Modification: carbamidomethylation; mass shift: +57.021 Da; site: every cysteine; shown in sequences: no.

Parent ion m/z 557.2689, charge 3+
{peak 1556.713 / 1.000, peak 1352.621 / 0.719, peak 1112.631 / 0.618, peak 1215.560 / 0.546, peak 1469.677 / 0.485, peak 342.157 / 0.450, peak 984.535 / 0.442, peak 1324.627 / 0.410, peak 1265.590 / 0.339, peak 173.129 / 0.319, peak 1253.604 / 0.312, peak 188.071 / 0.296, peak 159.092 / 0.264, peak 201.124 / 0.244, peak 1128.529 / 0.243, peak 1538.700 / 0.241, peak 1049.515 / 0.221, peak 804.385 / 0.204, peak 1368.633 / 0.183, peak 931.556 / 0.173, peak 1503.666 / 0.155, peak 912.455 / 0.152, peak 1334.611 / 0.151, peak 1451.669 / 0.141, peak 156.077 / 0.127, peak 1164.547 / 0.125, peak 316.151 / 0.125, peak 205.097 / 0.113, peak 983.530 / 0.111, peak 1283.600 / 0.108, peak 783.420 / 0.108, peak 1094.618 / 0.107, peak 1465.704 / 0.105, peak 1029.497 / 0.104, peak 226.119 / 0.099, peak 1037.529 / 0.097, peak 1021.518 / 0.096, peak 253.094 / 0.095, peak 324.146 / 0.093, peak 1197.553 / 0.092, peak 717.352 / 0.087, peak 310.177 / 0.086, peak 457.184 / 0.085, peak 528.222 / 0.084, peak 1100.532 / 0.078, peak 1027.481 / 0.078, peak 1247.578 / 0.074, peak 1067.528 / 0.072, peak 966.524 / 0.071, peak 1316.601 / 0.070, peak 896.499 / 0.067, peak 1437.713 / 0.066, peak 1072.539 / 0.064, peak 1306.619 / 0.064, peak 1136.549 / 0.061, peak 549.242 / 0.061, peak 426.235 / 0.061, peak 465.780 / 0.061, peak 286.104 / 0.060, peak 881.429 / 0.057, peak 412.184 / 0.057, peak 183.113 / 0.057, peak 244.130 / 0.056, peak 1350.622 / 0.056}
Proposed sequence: ISTDSERKPQADHW
Assignment confidence: secure, 99%
Also possible: nothing close
Elemental formula: C71H108N22O25
Monoisotopic mass: 1668.7856 Da
Precursor error: -0.4 ppm
Share of listed intensity explained: 39%
Bonds covered: 10 of 13
Source protein: 2-hydroxyacyl-CoA lyase (hacl-1, Q17474)
Residues: 615-628
Species: Caenorhabditis elegans
Observed mass: 1668.785 Da
Fragment ions:
m/z 205.097: y1
m/z 342.157: y2
m/z 457.184: y3
m/z 528.222: y4
m/z 881.429: y7
m/z 1037.529: y8
m/z 1253.604: y10
m/z 1368.633: y11
m/z 1469.677: y12
m/z 1556.713: y13
m/z 201.124: b2
m/z 1465.704: b13
m/z 324.146: y2-H2O
m/z 1350.622: y11-H2O
m/z 1451.669: y12-H2O
m/z 1538.700: y13-H2O
m/z 183.113: b2-H2O
m/z 173.129: a2
m/z 1437.713: a13
m/z 412.184: internal PQAD
m/z 549.242: internal PQADH
m/z 159.092: immonium W

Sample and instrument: The origin of the sample is Caenorhabditis elegans. Recorded for this sample: strain: syp-4::ha(ie29); gfp::cosa-1(meIs8); genotype: HA-tagged SYP-4, GFP-tagged COSA-1; material: meiotic nuclei from germline; time: young adult (48 hours after L1); medium: peptone-enriched nematode growth medium with E. coli OP50; treatment: bait: anti-HA antibody (SYP-4::HA); extract: anti-HA immunoprecipitation, in-gel digestion. Proteins were subjected to digestion with chymotrypsin.